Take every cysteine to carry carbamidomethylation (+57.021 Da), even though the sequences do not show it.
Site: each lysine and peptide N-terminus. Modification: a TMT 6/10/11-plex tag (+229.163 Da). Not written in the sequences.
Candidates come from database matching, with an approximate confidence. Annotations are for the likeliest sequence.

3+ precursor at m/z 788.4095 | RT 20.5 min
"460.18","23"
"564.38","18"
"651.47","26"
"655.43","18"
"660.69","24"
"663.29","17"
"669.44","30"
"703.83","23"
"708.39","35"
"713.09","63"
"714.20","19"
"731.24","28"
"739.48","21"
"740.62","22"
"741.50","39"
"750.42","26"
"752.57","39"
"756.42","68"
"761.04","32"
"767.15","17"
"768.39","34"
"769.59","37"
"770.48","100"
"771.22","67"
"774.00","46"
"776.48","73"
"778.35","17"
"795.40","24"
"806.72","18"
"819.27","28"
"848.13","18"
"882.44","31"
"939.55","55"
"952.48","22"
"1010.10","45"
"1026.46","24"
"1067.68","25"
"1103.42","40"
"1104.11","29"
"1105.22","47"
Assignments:
- b10++, 713.09
- y8, 939.55
- y15++, 774.00
- y17++, 1010.10
- b11++, 741.50
- y5, 708.39
- y7, 882.44
- b9++, 669.44
- y4 or y12++, 651.47
- y6, 795.40
- y9, 1026.46
- b2, 460.18
- b10-H2O++, 703.83
- y16++, 952.48
- y3 or y10++, 564.38
- b14-H2O++, 848.13
- y6-NH3, 778.35
Match: DDKGSTSSTSGSSGSSTK (0.99)
Modifications: only the fixed ones | Matched intensity: 39% | Bond coverage: 8 of 17 | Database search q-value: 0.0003 | Protein's organism: Homo sapiens | Measured neutral mass: 2362.207 Da

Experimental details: The sample was obtained from Homo sapiens. The sample: fraction: 17. Protease used: trypsin. Mass spectrometer Orbitrap Fusion Lumos, fragmentation CID. Fragments were measured at unit resolution, so match them within 0.5 m/z.